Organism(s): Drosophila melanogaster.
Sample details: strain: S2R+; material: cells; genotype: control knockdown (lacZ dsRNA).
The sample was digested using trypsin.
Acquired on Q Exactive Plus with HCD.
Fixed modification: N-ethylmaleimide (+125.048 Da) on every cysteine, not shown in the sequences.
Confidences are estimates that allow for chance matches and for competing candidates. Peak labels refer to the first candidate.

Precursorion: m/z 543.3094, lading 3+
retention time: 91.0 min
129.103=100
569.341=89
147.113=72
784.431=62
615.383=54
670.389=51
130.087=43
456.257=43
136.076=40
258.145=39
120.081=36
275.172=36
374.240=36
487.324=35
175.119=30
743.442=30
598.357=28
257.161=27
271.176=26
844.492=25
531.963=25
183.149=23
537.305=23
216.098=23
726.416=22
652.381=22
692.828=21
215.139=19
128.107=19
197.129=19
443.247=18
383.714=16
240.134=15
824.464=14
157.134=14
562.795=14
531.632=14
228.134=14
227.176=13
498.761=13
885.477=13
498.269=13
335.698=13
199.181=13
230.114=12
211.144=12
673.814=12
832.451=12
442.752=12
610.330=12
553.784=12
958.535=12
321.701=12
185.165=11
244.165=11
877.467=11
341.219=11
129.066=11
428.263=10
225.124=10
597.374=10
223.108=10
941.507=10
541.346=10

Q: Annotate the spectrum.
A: y1-H2O at 129.103, y1-NH3 at 130.087, y1 at 147.113, int(LT-H2O) at 197.129, int(IL-CO) at 199.181, int(LT) at 215.139, int(TN) at 216.098, int(IL) at 227.176, int(VQ) at 228.134, int(TQ) at 230.114, y4^2 at 244.165, y2-H2O at 257.161, y2-NH3 at 258.145, y2 at 275.172, b6^2 at 335.698, int(QLV) at 341.219, y3 at 374.240, b7-H2O^2 at 383.714, a4 at 428.263, b8^2 at 443.247, b4 at 456.257, y4 at 487.324, b9-H2O^2 at 498.269, b9-NH3^2 at 498.761, precursor-H2O^3 at 537.305, a5 at 541.346, b10-NH3^2 at 562.795, b5 at 569.341, y5-NH3 at 598.357, y5 at 615.383, b6-H2O at 652.381, b6 at 670.389, y6-NH3 at 726.416, y6 at 743.442, b7 at 784.431, y7 at 844.492, b8 at 885.477, y8-NH3 at 941.507, y8 at 958.535

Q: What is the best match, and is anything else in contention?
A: GREILTNTQQLVQK
How sure: secure, 99%

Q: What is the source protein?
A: DNA polymerase alpha catalytic subunit (PolA1, P26019), residues 990 to 1003.